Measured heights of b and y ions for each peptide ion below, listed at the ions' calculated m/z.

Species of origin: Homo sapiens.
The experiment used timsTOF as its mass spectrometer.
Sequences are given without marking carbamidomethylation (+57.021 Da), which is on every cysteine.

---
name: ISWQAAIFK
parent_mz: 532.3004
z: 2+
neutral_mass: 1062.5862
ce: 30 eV
data:
  - mass_to_charge: 294.181
    int: 100
    ann: "y_2"
  - mass_to_charge: 478.302
    int: 25
    ann: "y_4"
  - mass_to_charge: 515.261
    int: 38
    ann: "b_4"
  - mass_to_charge: 549.340
    int: 68
    ann: "y_5"
  - mass_to_charge: 586.298
    int: 69
    ann: "b_5"
  - mass_to_charge: 657.336
    int: 68
    ann: "b_6"
  - mass_to_charge: 677.398
    int: 50
    ann: "y_6"
  - mass_to_charge: 770.420
    int: 54
    ann: "b_7"
  - mass_to_charge: 863.477
    int: 99
    ann: "y_7"
  - mass_to_charge: 950.509
    int: 79
    ann: "y_8"

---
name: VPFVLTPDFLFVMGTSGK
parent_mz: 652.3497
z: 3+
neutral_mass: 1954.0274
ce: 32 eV
data:
  - mass_to_charge: 443.265
    int: 61
    ann: "b_4"
  - mass_to_charge: 449.235
    int: 98
    ann: "y_5"
  - mass_to_charge: 580.276
    int: 27
    ann: "y_6"
  - mass_to_charge: 679.344
    int: 100
    ann: "y_7"
  - mass_to_charge: 826.413
    int: 40
    ann: "y_8"
  - mass_to_charge: 939.497
    int: 35
    ann: "y_9"
  - mass_to_charge: 1016.545
    int: 67
    ann: "b_9"

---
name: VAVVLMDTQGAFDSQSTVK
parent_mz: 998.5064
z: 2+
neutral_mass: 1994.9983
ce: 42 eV
data:
  - mass_to_charge: 270.181
    int: 100
    ann: "b_3"
  - mass_to_charge: 347.229
    int: 50
    ann: "y_3"
  - mass_to_charge: 369.250
    int: 28
    ann: "b_4"
  - mass_to_charge: 434.261
    int: 52
    ann: "y_4"
  - mass_to_charge: 482.334
    int: 42
    ann: "b_5"
  - mass_to_charge: 562.320
    int: 98
    ann: "y_5"
  - mass_to_charge: 613.374
    int: 52
    ann: "b_6"
  - mass_to_charge: 649.352
    int: 85
    ann: "y_6"
  - mass_to_charge: 728.401
    int: 58
    ann: "b_7"
  - mass_to_charge: 764.378
    int: 34
    ann: "y_7"
  - mass_to_charge: 829.449
    int: 34
    ann: "b_8"
  - mass_to_charge: 911.447
    int: 45
    ann: "y_8"
  - mass_to_charge: 957.507
    int: 70
    ann: "b_9"
  - mass_to_charge: 982.484
    int: 55
    ann: "y_9"
  - mass_to_charge: 1014.529
    int: 45
    ann: "b_10"
  - mass_to_charge: 1039.505
    int: 67
    ann: "y_10"
  - mass_to_charge: 1085.566
    int: 26
    ann: "b_11"
  - mass_to_charge: 1167.564
    int: 44
    ann: "y_11"
  - mass_to_charge: 1232.634
    int: 46
    ann: "b_12"
  - mass_to_charge: 1268.612
    int: 31
    ann: "y_12"
  - mass_to_charge: 1383.639
    int: 39
    ann: "y_13"
  - mass_to_charge: 1434.693
    int: 72
    ann: "b_14"
  - mass_to_charge: 1514.679
    int: 31
    ann: "y_14"
  - mass_to_charge: 1627.763
    int: 28
    ann: "y_15"

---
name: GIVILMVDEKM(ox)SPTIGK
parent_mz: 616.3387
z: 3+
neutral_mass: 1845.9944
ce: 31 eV
data:
  - mass_to_charge: 383.265
    int: 60
    ann: "b_4"
  - mass_to_charge: 732.875
    int: 93
    ann: "y_13++"
  - mass_to_charge: 765.899
    int: 58
    ann: "b_14++"
  - mass_to_charge: 789.417
    int: 100
    ann: "y_14++"
  - mass_to_charge: 838.952
    int: 66
    ann: "y_15++"
  - mass_to_charge: 877.481
    int: 85
    ann: "y_8"

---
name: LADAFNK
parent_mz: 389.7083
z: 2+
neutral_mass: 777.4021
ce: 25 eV
data:
  - mass_to_charge: 261.156
    int: 72
    ann: "y_2"
  - mass_to_charge: 408.224
    int: 67
    ann: "y_3"
  - mass_to_charge: 479.261
    int: 100
    ann: "y_4"
  - mass_to_charge: 632.304
    int: 31
    ann: "b_6"
  - mass_to_charge: 665.325
    int: 33
    ann: "y_6"

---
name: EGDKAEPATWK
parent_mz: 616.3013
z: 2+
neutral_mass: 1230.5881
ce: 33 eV
data:
  - mass_to_charge: 333.192
    int: 100
    ann: "y_2"
  - mass_to_charge: 430.193
    int: 64
    ann: "b_4"
  - mass_to_charge: 602.330
    int: 48
    ann: "y_5"
  - mass_to_charge: 630.273
    int: 33
    ann: "b_6"
  - mass_to_charge: 731.372
    int: 51
    ann: "y_6"
  - mass_to_charge: 798.363
    int: 46
    ann: "b_8"
  - mass_to_charge: 802.409
    int: 62
    ann: "y_7"
  - mass_to_charge: 899.411
    int: 32
    ann: "b_9"
  - mass_to_charge: 1085.490
    int: 40
    ann: "b_10"
  - mass_to_charge: 1102.553
    int: 25
    ann: "y_10"

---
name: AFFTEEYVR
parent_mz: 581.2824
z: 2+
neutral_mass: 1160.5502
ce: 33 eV
data:
  - mass_to_charge: 366.181
    int: 37
    ann: "b_3"
  - mass_to_charge: 437.251
    int: 20
    ann: "y_3"
  - mass_to_charge: 467.229
    int: 12
    ann: "b_4"
  - mass_to_charge: 566.293
    int: 44
    ann: "y_4"
  - mass_to_charge: 596.271
    int: 16
    ann: "b_5"
  - mass_to_charge: 695.336
    int: 76
    ann: "y_5"
  - mass_to_charge: 725.314
    int: 9
    ann: "b_6"
  - mass_to_charge: 796.384
    int: 66
    ann: "y_6"
  - mass_to_charge: 943.452
    int: 100
    ann: "y_7"
  - mass_to_charge: 1090.520
    int: 6
    ann: "y_8"

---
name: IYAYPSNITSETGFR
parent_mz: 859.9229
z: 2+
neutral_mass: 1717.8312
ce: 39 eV
data:
  - mass_to_charge: 277.155
    int: 56
    ann: "b_2"
  - mass_to_charge: 348.192
    int: 100
    ann: "b_3"
  - mass_to_charge: 379.209
    int: 17
    ann: "y_3"
  - mass_to_charge: 480.257
    int: 16
    ann: "y_4"
  - mass_to_charge: 511.255
    int: 19
    ann: "b_4"
  - mass_to_charge: 608.308
    int: 12
    ann: "b_5"
  - mass_to_charge: 609.299
    int: 10
    ann: "y_5"
  - mass_to_charge: 696.331
    int: 12
    ann: "y_6"
  - mass_to_charge: 797.379
    int: 22
    ann: "y_7"
  - mass_to_charge: 809.383
    int: 13
    ann: "b_7"
  - mass_to_charge: 910.463
    int: 21
    ann: "y_8"
  - mass_to_charge: 922.467
    int: 8
    ann: "b_8"
  - mass_to_charge: 1023.515
    int: 15
    ann: "b_9"
  - mass_to_charge: 1024.506
    int: 13
    ann: "y_9"
  - mass_to_charge: 1111.538
    int: 24
    ann: "y_10"
  - mass_to_charge: 1208.591
    int: 48
    ann: "y_11"
  - mass_to_charge: 1340.637
    int: 9
    ann: "b_12"
  - mass_to_charge: 1371.654
    int: 22
    ann: "y_12"
  - mass_to_charge: 1442.691
    int: 9
    ann: "y_13"